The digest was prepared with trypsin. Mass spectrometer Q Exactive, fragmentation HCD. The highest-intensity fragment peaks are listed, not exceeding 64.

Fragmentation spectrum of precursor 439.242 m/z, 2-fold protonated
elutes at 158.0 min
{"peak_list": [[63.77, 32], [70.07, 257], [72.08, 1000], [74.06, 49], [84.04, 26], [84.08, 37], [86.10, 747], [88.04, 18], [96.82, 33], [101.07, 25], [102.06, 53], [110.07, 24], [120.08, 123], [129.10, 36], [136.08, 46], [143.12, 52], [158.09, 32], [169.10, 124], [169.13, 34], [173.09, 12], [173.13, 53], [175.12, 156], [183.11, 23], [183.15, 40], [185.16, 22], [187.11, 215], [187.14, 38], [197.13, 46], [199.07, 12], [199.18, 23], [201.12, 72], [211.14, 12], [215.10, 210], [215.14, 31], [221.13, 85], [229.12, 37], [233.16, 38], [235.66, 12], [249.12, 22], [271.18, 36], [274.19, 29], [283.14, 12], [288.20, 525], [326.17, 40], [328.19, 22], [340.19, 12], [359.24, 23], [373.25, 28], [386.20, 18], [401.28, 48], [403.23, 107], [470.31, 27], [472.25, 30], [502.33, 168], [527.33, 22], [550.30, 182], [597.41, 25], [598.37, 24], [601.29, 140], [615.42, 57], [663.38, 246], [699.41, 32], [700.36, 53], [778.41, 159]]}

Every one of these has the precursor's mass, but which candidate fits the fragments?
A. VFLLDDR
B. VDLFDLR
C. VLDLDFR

Best fit: B
Count of matched b and y ions: 2 for A, 8 for B and 4 for C.

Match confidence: confident
Labelled peaks:
imm V: 72.08
imm L/I: 86.10
imm D: 88.04
imm F: 120.08
y1-NH3: 158.09
y1: 175.12
a2: 187.11
int DL-CO: 201.12
b2: 215.10
int DL: 229.12
y2-NH3: 271.18
y2: 288.20
b3: 328.19
y3-NH3: 386.20
y3: 403.23
y4: 550.30
y5: 663.38
y6: 778.41